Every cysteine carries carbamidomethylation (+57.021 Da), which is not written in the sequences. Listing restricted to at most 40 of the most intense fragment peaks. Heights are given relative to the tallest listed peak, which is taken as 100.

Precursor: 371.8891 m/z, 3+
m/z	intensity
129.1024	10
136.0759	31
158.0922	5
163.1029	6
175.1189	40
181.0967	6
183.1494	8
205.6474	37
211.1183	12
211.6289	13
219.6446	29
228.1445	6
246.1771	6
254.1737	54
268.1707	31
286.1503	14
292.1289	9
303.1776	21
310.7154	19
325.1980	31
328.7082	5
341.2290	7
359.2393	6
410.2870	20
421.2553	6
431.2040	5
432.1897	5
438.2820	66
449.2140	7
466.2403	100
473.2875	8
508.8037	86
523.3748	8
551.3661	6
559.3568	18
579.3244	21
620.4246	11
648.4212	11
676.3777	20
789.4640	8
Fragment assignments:
immonium Y	136.0759
y1-NH3+	158.0922
b3++	163.1029
y1+	175.1189
b4++	219.6446
internal-AR	228.1445
b5++	268.1707
y2-NH3+	286.1503
internal-YQ	292.1289
y2+	303.1776
b3+	325.1980
internal-ARL	341.2290
a4+	410.2870
b4-NH3+	421.2553
b4+	438.2820
y3-NH3+	449.2140
y3+	466.2403
y7++	473.2875
y8++	508.8037
y4+	579.3244
a6+	620.4246
b6+	648.4212
y5+	676.3777
y6+	789.4640
Peptide call: PARLPIYQR (confidence 0.99)
Explained intensity: 73%

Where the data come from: Conditions of this sample: run type: standard. How were the ions fragmented? By HCD. Source: synthetic peptides.